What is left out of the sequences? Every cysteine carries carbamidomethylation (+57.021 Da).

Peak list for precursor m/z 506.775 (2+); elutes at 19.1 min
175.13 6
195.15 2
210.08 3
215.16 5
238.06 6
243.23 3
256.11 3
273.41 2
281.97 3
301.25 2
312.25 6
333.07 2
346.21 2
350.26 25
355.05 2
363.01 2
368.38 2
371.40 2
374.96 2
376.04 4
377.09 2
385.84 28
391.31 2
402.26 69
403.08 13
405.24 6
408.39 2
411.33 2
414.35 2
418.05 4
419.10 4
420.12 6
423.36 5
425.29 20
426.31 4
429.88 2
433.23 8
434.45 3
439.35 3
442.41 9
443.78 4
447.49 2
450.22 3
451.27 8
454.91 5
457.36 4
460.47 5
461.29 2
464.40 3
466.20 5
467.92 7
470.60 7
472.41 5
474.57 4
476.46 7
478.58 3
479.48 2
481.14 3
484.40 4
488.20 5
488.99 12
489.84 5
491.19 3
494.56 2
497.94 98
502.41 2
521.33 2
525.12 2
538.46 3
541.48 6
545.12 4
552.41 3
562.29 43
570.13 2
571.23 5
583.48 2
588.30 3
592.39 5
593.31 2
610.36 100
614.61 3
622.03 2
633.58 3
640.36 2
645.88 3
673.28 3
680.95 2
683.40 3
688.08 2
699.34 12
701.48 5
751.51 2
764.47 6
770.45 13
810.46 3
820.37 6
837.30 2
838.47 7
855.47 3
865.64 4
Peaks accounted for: y1 at 175.13 | y2 at 312.25 | y3 at 425.29 | y4 at 562.29 | y5 at 699.34 | y5++ at 350.26 | y6 at 770.45 | y6++ at 385.84 | y7++ at 442.41 | b2 at 243.23 | b4 at 451.27 | b5 at 588.30 | b6 at 701.48 | b7 at 838.47 | b4-H2O at 433.23 | b6-H2O at 683.40 | a2 at 215.16 | precursor-H2O++ at 497.94 | y3 isotope at 426.31
Proposed peptides:
* ELAHHLHR, probability 0.50
* EIAHHLHR, probability 0.50
Leucine and isoleucine cannot be told apart here.

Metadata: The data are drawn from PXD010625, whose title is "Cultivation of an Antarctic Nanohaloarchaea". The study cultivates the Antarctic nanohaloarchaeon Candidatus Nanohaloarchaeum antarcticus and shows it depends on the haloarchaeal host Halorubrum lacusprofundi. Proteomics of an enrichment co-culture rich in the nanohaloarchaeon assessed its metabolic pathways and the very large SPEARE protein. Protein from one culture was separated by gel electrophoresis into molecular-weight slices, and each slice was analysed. Experimental condition: run type: fraction series; organism: Candidatus Nanohaloarchaeum antarcticus with Halorubrum lacusprofundi (enrichment co-culture); material: cells (whole cell protein extract); extract: SDS-PAGE gel slice, in-gel trypsin digest; fraction: gel slice below 52 kDa. The digest was prepared with trypsin. Instrument of acquisition: Orbitrap Fusion Lumos. MS2 resolution: low (0.5 m/z tolerance).